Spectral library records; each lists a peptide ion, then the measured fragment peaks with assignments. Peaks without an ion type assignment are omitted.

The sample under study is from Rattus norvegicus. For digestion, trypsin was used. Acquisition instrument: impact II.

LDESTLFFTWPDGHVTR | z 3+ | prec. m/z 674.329
159.0907	717	immonium W
229.1190	211	b2
358.1571	185	b3
391.1964	254	y7²⁺
569.3079	700	y5
681.8311	353	y11²⁺
729.3803	418	y12-H2O²⁺
781.3919	999	y7
967.4606	379	y8
1068.5175	211	y9
1215.5891	459	y10
1663.7946	350	y14
Conf.: 99%

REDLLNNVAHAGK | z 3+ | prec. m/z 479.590
275.1694	187	y3
401.1788	999	b3
412.2310	158	y4
483.2694	437	y5
486.2663	186	a4
514.2606	740	b4
582.3369	167	y6
599.3477	176	a5
627.3426	704	b5
741.3879	336	b6
810.4180	189	y8
855.4286	374	b7
Conf.: 99%